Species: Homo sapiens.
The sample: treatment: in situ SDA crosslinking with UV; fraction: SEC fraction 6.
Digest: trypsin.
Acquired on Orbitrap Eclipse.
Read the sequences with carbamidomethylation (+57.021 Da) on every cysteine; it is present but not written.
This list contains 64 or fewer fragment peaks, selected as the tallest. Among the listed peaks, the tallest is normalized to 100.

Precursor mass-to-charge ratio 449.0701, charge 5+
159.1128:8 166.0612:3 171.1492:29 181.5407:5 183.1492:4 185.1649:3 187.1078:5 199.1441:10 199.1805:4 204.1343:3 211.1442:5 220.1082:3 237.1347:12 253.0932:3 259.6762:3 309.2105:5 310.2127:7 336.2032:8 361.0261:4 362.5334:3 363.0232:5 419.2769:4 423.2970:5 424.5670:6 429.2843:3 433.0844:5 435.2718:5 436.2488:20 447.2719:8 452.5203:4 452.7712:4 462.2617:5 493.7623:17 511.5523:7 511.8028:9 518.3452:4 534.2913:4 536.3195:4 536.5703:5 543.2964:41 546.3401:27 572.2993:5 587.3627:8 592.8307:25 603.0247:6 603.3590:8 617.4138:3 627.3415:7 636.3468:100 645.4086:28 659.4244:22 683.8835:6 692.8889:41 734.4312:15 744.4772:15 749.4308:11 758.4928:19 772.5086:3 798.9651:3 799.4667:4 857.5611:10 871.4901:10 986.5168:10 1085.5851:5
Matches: {"VVVHPLVLLSVVDHFNRIGK": 0.99}
PTMs: none
Mass error: -0.7 ppm
Protein: 26S proteasome non-ATPase regulatory subunit 7 (PSMD7, P51665)
Residues: 9-28
Protein's organism: Homo sapiens
Neutral mass: 2240.314 Da
Labelled peaks:
y3++ 159.1128
a2+ 171.1492
internal PL-CO 183.1492
y2-NH3+ 187.1078
b2+ 199.1441
y2+ 204.1343
internal PL 211.1442
internal VH 237.1347
internal DH 253.0932
internal PLV 310.2127
internal VVH 336.2032
y9+++ 362.5334
internal PLVL 423.2970
y11+++ 424.5670
b8++ 429.2843
b4+ 435.2718
y7++ 436.2488
internal VHPL 447.2719
y12+++ 462.2617
y8++ 493.7623
y9-H2O++ 534.2913
y9++ 543.2964
y5+ 587.3627
y10++ 592.8307
y16+++ 603.0247
y16+++ isotope 603.3590
a6+ 617.4138
y11-H2O++ 627.3415
y11++ 636.3468
b6+ 645.4086
y12-H2O++ 683.8835
y12++ 692.8889
y6+ 734.4312
b7+ 744.4772
y13++ 749.4308
y14++ 798.9651
y14++ isotope 799.4667
b8+ 857.5611
y7+ 871.4901
y8+ 986.5168
y9+ 1085.5851